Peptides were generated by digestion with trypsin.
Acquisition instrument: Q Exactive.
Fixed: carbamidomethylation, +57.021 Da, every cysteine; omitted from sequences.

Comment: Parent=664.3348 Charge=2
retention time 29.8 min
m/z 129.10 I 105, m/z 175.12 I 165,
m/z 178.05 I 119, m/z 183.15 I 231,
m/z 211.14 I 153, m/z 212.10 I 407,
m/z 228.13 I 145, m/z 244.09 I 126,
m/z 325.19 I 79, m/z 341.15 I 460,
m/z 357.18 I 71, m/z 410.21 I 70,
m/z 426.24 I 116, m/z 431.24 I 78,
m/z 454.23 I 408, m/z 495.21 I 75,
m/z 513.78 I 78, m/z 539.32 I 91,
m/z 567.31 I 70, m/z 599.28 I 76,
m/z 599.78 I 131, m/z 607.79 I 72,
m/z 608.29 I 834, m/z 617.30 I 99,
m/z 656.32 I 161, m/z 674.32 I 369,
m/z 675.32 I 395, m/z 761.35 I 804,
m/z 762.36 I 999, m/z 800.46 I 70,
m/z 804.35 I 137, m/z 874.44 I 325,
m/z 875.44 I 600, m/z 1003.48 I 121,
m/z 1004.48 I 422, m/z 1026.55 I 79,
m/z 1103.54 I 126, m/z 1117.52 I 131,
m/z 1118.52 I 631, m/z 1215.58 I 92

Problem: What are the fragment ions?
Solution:
y1 175.12
y3 431.24
y5 617.30
y6 674.32
y7 761.35
y8 874.44
y9 1003.48
y10 1117.52
y11^2 607.79
b2 211.14
b3 325.19
b4 454.23
b5 567.31
a2 183.15
a5 539.32
int. GGE 244.09
int. PNE 341.15
int. NEL 357.18

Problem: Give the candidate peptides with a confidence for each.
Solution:
1. LPNELSGGEQQR [very high, 99%]